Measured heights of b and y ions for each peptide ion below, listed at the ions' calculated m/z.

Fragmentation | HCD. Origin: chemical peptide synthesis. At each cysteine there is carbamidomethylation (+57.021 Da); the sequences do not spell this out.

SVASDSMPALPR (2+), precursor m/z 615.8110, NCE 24
```
{175.119, 6} y1,
{187.108, 43} b2,
{258.145, 18} b3,
{272.172, 31} y2,
{385.256, 7} y3,
{443.726, 8} y8++,
{522.761, 10} y10++,
{547.236, 5} b6,
{553.346, 100} y5,
{678.276, 9} b7,
{684.386, 13} y6,
{771.418, 28} y7,
{886.445, 44} y8,
{959.450, 7} b10,
{973.477, 50} y9,
{1044.514, 66} y10
```

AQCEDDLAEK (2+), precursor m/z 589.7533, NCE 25
```
{147.113, 4} y1,
{200.103, 57} b2,
{276.155, 4} y2,
{347.193, 6} y3,
{360.134, 9} b3,
{460.277, 4} y4,
{489.176, 1} b4,
{490.205, 18} y8++,
{554.235, 11} y9++,
{575.304, 4} y5,
{690.330, 9} y6,
{819.373, 19} y7,
{979.404, 100} y8
```

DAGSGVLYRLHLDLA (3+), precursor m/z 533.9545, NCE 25
```
{187.071, 39} b2,
{203.139, 4} y2,
{244.093, 6} b3,
{331.125, 2} b4,
{431.250, 2} y4,
{557.324, 4} y9++,
{568.309, 2} y5,
{635.369, 16} y11++,
{641.849, 1} b12++,
{678.885, 14} y12++,
{707.396, 100} y13++,
{742.915, 2} y14++,
{1000.557, 2} y8,
{1113.641, 1} y9
```

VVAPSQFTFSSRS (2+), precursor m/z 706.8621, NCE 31
```
{106.050, 1} y1,
{199.144, 84} b2,
{262.151, 2} y2,
{270.181, 21} b3,
{349.183, 5} y3,
{416.203, 1} y7++,
{436.215, 16} y4,
{480.233, 3} y8++,
{523.749, 2} y9++,
{572.275, 100} y10++,
{583.283, 21} y5,
{607.794, 56} y11++,
{684.331, 36} y6,
{831.400, 40} y7,
{959.458, 16} y8,
{1046.490, 29} y9,
{1143.543, 71} y10,
{1214.580, 33} y11,
{1313.648, 2} y12
```

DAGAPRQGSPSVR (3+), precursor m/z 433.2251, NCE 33
```
{175.119, 18} y1,
{187.071, 16} b2,
{229.640, 3} y4++,
{244.093, 12} b3,
{274.187, 1} y2,
{315.130, 2} b4,
{361.219, 2} y3,
{443.746, 1} y8++,
{458.272, 11} y4,
{492.273, 43} y9++,
{527.791, 8} y10++,
{545.304, 2} y5,
{556.302, 100} y11++,
{591.821, 3} y12++,
{602.326, 3} y6,
{730.384, 7} y7
```

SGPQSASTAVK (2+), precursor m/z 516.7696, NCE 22
```
{147.113, 8} y1,
{242.114, 3} b3,
{246.181, 5} y2,
{317.218, 2} y3,
{370.172, 10} b4,
{418.266, 2} y4,
{444.743, 100} y9++,
{457.204, 3} b5,
{473.254, 9} y10++,
{505.298, 10} y5,
{528.241, 3} b6,
{576.335, 11} y6,
{663.367, 23} y7,
{787.358, 2} b9,
{791.426, 4} y8,
{886.427, 4} b10,
{888.479, 2} y9
```

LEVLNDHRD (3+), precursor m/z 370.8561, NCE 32
```
{214.106, 4} y3++,
{243.134, 10} b2,
{271.620, 3} y4++,
{290.146, 11} y2,
{328.641, 13} y5++,
{385.183, 20} y6++,
{427.205, 100} y3,
{434.717, 4} y7++,
{542.232, 20} y4,
{656.275, 61} y5,
{769.359, 41} y6,
{868.427, 2} y7
```

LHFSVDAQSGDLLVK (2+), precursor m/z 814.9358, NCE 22
```
{147.113, 10} y1,
{246.181, 10} y2,
{251.150, 71} b2,
{398.219, 26} b3,
{472.349, 12} y4,
{485.251, 10} b4,
{584.319, 12} b5,
{692.349, 7} b13++,
{699.346, 10} b6,
{758.394, 36} y14++,
{770.383, 10} b7,
{898.442, 7} b8,
{930.525, 19} y9,
{985.474, 5} b9,
{1045.552, 38} y10,
{1144.621, 12} y11,
{1157.522, 10} b11,
{1231.653, 43} y12,
{1378.721, 100} y13,
{1383.690, 10} b13,
{1482.759, 7} b14
```

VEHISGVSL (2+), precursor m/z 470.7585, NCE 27
```
{110.071, 3} imm H,
{132.102, 69} y1,
{219.134, 100} y2,
{229.118, 2} b2,
{318.202, 2} y3,
{366.177, 26} b3,
{405.211, 8} b8++,
{462.256, 4} y5,
{479.261, 20} b4,
{623.315, 31} b6,
{722.383, 50} b7,
{809.415, 22} b8
```

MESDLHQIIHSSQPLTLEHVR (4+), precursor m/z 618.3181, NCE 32
```
{175.119, 22} y1,
{206.127, 7} y3++,
{261.090, 33} b2,
{270.648, 2} y4++,
{274.187, 10} y2,
{327.190, 9} y5++,
{348.122, 3} b3,
{357.150, 1} b6++,
{377.714, 10} y6++,
{411.246, 33} y3,
{421.179, 3} b7++,
{460.219, 1} b12+++,
{463.149, 6} b4,
{468.585, 2} y12+++,
{477.721, 3} b8++,
{482.782, 25} y8++,
{502.905, 13} b13+++,
{535.256, 1} b14+++,
{540.289, 44} y4,
{576.233, 3} b5,
{602.793, 7} b10++,
{606.633, 3} b16+++,
{632.346, 6} y16+++,
{633.844, 5} y11++,
{646.309, 5} b11++,
{653.373, 47} y5,
{670.041, 3} y17+++,
{689.825, 10} b12++,
{702.373, 17} y12++,
{708.383, 3} y18+++,
{713.292, 5} b6,
{737.394, 23} y19+++,
{753.854, 59} b13++,
{754.421, 100} y6,
{758.915, 6} y13++,
{780.408, 13} y20+++,
{802.380, 3} b14++,
{815.457, 2} y14++,
{841.351, 9} b7,
{858.922, 4} b15++,
{867.505, 16} y7,
{879.487, 4} y15++,
{909.446, 2} b16++,
{948.016, 5} y16++,
{954.435, 10} b8,
{964.557, 69} y8,
{1067.519, 8} b9,
{1092.616, 5} y9,
{1179.648, 7} y10,
{1204.578, 2} b10,
{1266.680, 7} y11,
{1506.701, 2} b13
```

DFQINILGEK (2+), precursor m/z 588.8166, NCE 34
```
{147.113, 27} y1,
{263.103, 73} b2,
{276.155, 4} y2,
{333.177, 100} y3,
{391.161, 58} b3,
{446.261, 77} y4,
{504.245, 8} b4,
{559.345, 23} y5,
{673.388, 92} y6,
{731.372, 4} b6,
{786.472, 96} y7,
{914.531, 46} y8
```

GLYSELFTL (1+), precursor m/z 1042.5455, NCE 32
```
{171.113, 37} b2,
{334.176, 100} b3,
{380.218, 26} y3,
{421.208, 46} b4,
{550.251, 87} b5,
{663.335, 60} b6,
{810.403, 24} b7
```

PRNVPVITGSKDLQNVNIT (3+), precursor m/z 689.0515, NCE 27
```
{120.066, 15} y1,
{233.150, 20} y2,
{254.161, 2} b2,
{282.666, 14} b5++,
{332.200, 11} b6++,
{347.193, 7} y3,
{388.742, 18} b7++,
{439.266, 17} b8++,
{467.272, 20} b4,
{467.777, 2} b9++,
{560.304, 7} y5,
{564.325, 4} b5,
{632.854, 12} b12++,
{663.394, 42} b6,
{753.425, 44} b14++,
{776.478, 27} b7,
{801.446, 3} y7,
{810.447, 89} b15++,
{859.981, 47} b16++,
{877.525, 6} b8,
{916.473, 3} y8,
{917.003, 100} b17++,
{973.545, 5} b18++,
{1021.579, 3} b10,
{1264.701, 4} b12
```

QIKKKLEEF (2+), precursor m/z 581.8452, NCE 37
```
{166.086, 100} y1,
{242.150, 10} b2,
{295.129, 15} y2,
{370.245, 4} b3,
{424.171, 4} y3,
{434.784, 4} b7++,
{461.274, 12} y7++,
{499.306, 54} b8++,
{517.816, 5} y8++,
{537.255, 4} y4,
{626.435, 2} b5,
{665.350, 44} y5,
{793.445, 56} y6,
{868.561, 4} b7,
{921.540, 89} y7,
{997.604, 4} b8,
{1034.625, 6} y8
```